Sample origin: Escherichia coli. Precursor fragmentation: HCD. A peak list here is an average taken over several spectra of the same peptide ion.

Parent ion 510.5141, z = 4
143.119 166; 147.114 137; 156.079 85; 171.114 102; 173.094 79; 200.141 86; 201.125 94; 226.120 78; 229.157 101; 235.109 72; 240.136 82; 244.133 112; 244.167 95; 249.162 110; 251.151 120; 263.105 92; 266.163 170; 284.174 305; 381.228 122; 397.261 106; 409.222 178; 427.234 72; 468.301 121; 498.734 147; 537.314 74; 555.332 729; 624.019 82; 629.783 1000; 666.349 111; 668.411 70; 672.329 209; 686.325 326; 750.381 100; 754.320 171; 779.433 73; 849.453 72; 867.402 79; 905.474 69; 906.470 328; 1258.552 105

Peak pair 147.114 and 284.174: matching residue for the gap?
Between the peaks lies a gap of 137.060, matching histidine (H), for which the residue mass is 137.059.

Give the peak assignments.
y(1) = 147.114, internal IS = 201.125, a(2) = 235.109, internal LH = 251.151, b(2) = 263.105, y(2)-H2O = 266.163, y(2) = 284.174, y(3) = 397.261, internal SALH = 409.222, y(4) = 468.301, y(5)-H2O = 537.314, y(5) = 555.332, b(10)²⁺ = 629.783, y(6) = 668.411, b(11)²⁺ = 686.325, b(10) = 1258.552

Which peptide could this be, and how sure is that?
{"FDNKGDRFYDLISALHK": 0.99}

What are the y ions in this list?
y1, y2, y3, y4, y5 and y6.

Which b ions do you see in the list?
b2, b10 and b11.

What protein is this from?
Replication-associated recombination protein A (rarA, P0AAZ4), residues 248 to 264.

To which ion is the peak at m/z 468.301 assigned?
The ion observed at m/z 468.301 is y(4). It represents the last 4 residues (ALHK), charge 1+.